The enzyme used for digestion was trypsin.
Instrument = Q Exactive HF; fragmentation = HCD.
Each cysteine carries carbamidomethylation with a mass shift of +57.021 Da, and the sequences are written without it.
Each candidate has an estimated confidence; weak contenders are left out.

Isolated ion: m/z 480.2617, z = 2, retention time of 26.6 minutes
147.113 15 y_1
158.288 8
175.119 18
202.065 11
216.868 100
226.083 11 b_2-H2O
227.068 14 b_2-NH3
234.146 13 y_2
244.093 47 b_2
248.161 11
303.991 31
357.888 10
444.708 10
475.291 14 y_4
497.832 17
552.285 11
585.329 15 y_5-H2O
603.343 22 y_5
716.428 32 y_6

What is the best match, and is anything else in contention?
DQIQQLSK
Match confidence: secure, 99%

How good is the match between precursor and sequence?
By calculation the m/z is 480.2615, which means an error of +0.5 ppm.